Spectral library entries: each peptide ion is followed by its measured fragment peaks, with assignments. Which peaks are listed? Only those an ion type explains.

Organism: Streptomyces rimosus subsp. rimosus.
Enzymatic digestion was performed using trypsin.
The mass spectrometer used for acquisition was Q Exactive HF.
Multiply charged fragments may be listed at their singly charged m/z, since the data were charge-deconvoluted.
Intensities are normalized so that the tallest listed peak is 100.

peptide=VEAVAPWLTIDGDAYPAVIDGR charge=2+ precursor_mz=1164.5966
169.10: 3 AP internal
171.11: 8 AV internal
175.12: 7 y1
201.09: 4 EA internal
201.12: 5 a2
229.12: 15 b2
232.14: 29 y2
242.15: 4 AVA internal
256.14: 10 PW-CO internal
282.15: 5 b3-H2O
284.14: 26 PW internal
300.16: 44 b3
347.17: 8 y3
371.19: 20 EAVA internal
371.23: 5 a4
397.22: 17 PWL internal
399.23: 10 b4
460.25: 11 y4
470.26: 8 b5
498.27: 8 PWLT internal
553.30: 4 PAVIDG internal
567.32: 4 b6
726.39: 5 PWLTID internal
727.41: 45 y7
890.48: 14 y8
961.51: 38 y9
1076.54: 7 y10
1133.56: 54 y11
1248.59: 47 y12
1361.67: 31 y13
1462.72: 59 y14
1575.81: 28 y15
1761.88: 4 y16
1858.94: 100 y17
1929.98: 19 y18
Assignment confidence: near certain, 99%

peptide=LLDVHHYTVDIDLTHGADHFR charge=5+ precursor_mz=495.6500
175.12: 34 y1
199.18: 66 a2
227.18: 12 b2
322.19: 10 y2
344.15: 13 DID internal
352.16: 11 DVH internal
459.25: 51 y3
470.72: 23 y8(2+)
632.32: 16 y11-H2O(2+)
702.33: 90 y6
839.39: 100 y7
940.45: 20 y8
1053.53: 11 y9
1168.55: 39 y10
1193.61: 16 b10
1281.64: 25 y11
1396.66: 54 y12
1596.79: 14 y14
2248.07: 11 y19
Assignment confidence: near certain, 99%

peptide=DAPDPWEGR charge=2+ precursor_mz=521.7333
84.05: 8 imm. E-H2O
102.06: 7 imm. E
158.09: 5 y1-NH3
159.08: 18 a2
175.12: 37 y1
187.07: 6 b2
232.14: 5 y2
547.26: 5 y4
644.32: 100 y5
759.33: 7 y6
856.39: 4 y7
Assignment confidence: near certain, 99%

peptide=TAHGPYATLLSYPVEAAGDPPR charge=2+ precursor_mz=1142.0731
175.12: 13 y1
195.09: 4 HG internal
272.17: 3 y2
292.14: 3 b3-H2O
310.15: 12 b3
351.21: 3 y3-H2O
352.20: 3 y3-NH3
367.17: 6 b4
369.23: 100 y3
609.28: 2 b6-H2O
627.29: 4 b6
680.31: 2 b7-H2O
683.35: 3 y7
698.32: 6 b7
781.36: 4 b8-H2O
799.37: 2 b8
812.40: 2 y8
894.45: 3 b9-H2O
912.46: 5 b9
1008.52: 19 y10
1025.54: 9 b10
1094.57: 3 b11-H2O
1112.59: 6 b11
1133.08: 2 p-H2O(2+)
1171.59: 4 y11
1257.63: 3 b12-H2O
1258.61: 21 y12
1275.64: 3 b12
1371.69: 13 y13
1484.77: 6 y14
1585.83: 9 y15
1656.85: 2 y16
1742.85: 9 b17
1914.94: 7 b19
1916.97: 17 y18
1974.00: 15 y19
2111.06: 17 y20
Assignment confidence: near certain, 99%